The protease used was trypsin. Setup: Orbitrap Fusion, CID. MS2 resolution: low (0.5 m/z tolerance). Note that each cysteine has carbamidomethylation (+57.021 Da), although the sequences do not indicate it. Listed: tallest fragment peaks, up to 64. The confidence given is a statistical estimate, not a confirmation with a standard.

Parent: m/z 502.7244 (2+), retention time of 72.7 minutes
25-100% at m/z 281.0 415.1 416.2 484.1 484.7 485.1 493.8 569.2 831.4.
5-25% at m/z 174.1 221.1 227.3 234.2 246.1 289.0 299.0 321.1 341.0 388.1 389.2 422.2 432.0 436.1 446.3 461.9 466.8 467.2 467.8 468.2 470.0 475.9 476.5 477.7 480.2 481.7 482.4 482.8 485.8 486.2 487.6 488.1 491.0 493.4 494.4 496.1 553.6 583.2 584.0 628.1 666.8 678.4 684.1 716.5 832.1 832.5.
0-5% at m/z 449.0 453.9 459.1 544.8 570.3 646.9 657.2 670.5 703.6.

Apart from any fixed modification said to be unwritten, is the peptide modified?
Yes. What should be reported: acetylation on the N-terminus.

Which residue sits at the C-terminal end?
The residue is lysine (K).

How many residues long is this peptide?
8 residues.

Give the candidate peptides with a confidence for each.
[Acetyl]-MDFFTSSK [0.99]

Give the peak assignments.
  174.1 b1
  234.2 y2
  289.0 b2
  321.1 y3
  422.2 y4
  436.1 b3
  493.8 precursor-18^2+
  569.2 y5
  570.3 y5 isotope
  583.2 b4
  584.0 b4 isotope
  684.1 b5
  716.5 y6
  831.4 y7

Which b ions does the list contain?
b1, b2, b3, b4 and b5.

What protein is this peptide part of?
Phospholipase-like protein (PEARLI 4) family protein (At4g38550, A0A1P8B5D8), residues 1 to 8; number of other genes with the same peptide: 4.